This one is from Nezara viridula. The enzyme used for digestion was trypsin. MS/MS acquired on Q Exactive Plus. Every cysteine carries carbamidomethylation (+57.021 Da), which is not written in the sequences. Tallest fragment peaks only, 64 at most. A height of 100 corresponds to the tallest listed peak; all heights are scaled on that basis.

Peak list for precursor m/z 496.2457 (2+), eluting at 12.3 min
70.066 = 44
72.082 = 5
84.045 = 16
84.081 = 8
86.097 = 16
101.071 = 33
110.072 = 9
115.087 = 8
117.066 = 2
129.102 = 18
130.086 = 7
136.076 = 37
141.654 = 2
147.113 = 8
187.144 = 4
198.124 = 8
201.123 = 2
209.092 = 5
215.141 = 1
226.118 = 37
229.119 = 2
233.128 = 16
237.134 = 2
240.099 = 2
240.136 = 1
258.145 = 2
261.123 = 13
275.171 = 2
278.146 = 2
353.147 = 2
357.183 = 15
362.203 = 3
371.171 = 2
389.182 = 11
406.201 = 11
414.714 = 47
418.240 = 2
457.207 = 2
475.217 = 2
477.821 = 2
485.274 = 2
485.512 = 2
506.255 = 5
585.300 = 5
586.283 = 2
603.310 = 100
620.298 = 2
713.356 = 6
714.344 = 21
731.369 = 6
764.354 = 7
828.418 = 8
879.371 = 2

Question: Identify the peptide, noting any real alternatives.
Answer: YPQPGSSQK
Match confidence: 0.99

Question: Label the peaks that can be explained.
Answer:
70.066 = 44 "Imm-P"
72.082 = 5 "unassigned"
84.045 = 16 "Imm-Q-NH3"
84.081 = 8 "Imm-K-NH3"
86.097 = 16 "unassigned"
101.071 = 33 "Imm-Q"
110.072 = 9 "unassigned"
115.087 = 8 "unassigned"
117.066 = 2 "unassigned"
129.102 = 18 "y_1-H2O"
130.086 = 7 "y_1-NH3"
136.076 = 37 "Imm-Y"
141.654 = 2 "unassigned"
147.113 = 8 "y_1"
187.144 = 4 "unassigned"
198.124 = 8 "int. PQ-CO"
201.123 = 2 "unassigned"
209.092 = 5 "unassigned"
215.141 = 1 "unassigned"
226.118 = 37 "int. PQ"
229.119 = 2 "unassigned"
233.128 = 16 "a_2"
237.134 = 2 "unassigned"
240.099 = 2 "unassigned"
240.136 = 1 "unassigned"
258.145 = 2 "y_2-NH3"
261.123 = 13 "b_2"
275.171 = 2 "y_2"
278.146 = 2 "unassigned"
353.147 = 2 "unassigned"
357.183 = 15 "y_7-H2O++"
362.203 = 3 "y_3"
371.171 = 2 "b_3-H2O"
389.182 = 11 "b_3"
406.201 = 11 "y_8-NH3++"
414.714 = 47 "y_8++"
418.240 = 2 "unassigned"
457.207 = 2 "int. PGSSQ"
475.217 = 2 "unassigned"
477.821 = 2 "unassigned"
485.274 = 2 "unassigned"
485.512 = 2 "unassigned"
506.255 = 5 "y_5"
585.300 = 5 "y_6-H2O"
586.283 = 2 "y_6-NH3"
603.310 = 100 "y_6"
620.298 = 2 "unassigned"
713.356 = 6 "y_7-H2O"
714.344 = 21 "y_7-NH3"
731.369 = 6 "y_7"
764.354 = 7 "unassigned"
828.418 = 8 "y_8"
879.371 = 2 "unassigned"